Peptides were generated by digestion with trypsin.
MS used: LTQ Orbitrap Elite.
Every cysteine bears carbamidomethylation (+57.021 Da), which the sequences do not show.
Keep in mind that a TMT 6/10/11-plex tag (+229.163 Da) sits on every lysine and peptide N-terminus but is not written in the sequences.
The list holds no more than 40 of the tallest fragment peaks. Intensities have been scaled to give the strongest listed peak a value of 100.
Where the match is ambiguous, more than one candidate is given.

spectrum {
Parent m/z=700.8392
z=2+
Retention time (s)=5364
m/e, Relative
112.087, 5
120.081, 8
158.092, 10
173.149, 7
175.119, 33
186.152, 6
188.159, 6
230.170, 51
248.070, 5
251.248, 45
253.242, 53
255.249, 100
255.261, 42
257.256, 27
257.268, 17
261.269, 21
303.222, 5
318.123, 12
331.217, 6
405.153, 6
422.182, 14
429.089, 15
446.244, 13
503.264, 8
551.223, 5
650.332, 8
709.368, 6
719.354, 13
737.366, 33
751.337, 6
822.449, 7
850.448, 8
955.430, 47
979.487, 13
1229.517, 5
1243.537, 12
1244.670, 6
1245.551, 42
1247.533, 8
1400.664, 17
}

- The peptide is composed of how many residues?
  It has 10 residues.

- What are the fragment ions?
  175.119 → y1
422.182 → y3
551.223 → y4
751.337 → y6
955.430 → y8
331.217 → b1
446.244 → b2
503.264 → b3
650.332 → b4
737.366 → b5
850.448 → b6
979.487 → b7
158.092 → y1-17
318.123 → y2-17
405.153 → y3-17
719.354 → b5-18
303.222 → a1
709.368 → a5
822.449 → a6
1400.664 → parent
112.087 → imm R-17
120.081 → imm F
230.170 → intact tag

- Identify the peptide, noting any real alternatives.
  TDGFSIESCR
Est. probability: 0.99

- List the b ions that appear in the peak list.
  b1, b2, b3, b4, b5, b6 and b7.

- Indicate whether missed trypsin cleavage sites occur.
  Zero.

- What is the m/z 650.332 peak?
  What appears at m/z 650.332 is b4, namely the first 4 residues (TDGF), charge 1+.